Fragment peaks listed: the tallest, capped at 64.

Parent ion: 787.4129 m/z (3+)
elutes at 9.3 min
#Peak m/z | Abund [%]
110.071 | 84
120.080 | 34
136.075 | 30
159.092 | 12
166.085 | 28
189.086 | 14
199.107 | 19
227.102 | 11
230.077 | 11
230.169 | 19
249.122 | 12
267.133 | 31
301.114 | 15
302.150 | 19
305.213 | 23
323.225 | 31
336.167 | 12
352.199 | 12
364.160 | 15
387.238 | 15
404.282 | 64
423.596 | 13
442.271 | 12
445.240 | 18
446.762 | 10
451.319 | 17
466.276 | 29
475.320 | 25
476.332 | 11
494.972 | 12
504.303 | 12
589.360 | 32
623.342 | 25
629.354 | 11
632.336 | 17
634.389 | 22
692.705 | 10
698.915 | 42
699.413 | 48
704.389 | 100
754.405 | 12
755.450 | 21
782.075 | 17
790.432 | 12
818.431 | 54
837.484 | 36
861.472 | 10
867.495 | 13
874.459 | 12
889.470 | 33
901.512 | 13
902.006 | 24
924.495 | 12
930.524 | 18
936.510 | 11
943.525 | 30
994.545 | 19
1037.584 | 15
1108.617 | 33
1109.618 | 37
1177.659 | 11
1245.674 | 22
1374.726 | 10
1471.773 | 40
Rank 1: (+304.21)-VANDNAPEHALRPGFLSTF (99%)
Modifications: a TMTpro tag on the N-terminus | Molecular formula: C100[13C]7H163N27[15N]2O31 | Mass error: -3.2 ppm | Share of listed intensity explained: 56% | Bond coverage: 13 of 18 | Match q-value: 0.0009 | Taxon: Homo sapiens | Termini: one end was not made by the enzyme
Peak labels:
166.085: y1 +F
267.133: y2 +T
924.495: y8
1037.584: y9 +L
1108.617: y10 +A
1245.674: y11 +H
623.342: y11++
1374.726: y12 +E
1471.773: y13 +P
404.282: b1 +(+304.21)-V
475.320: b2 +A
589.360: b3 +N
704.389: b4 +D
818.431: b5 +N
889.470: b6 +A
249.122: y2-H2O
861.472: a6
189.086: internal-ST
199.107: internal-PE-CO
227.102: internal-PE
230.077: internal-ND
301.114: internal-AND
302.150: internal-PGF
364.160: internal-PEH
110.071: immonium H
120.080: immonium F
305.213: cleaved tag
1109.618: y10 M+1

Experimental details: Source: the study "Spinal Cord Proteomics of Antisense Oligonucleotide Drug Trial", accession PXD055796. Sample origin: Homo sapiens. The proteins underwent trypsin digestion. Spectra were recorded on Orbitrap Astral using HCD fragmentation.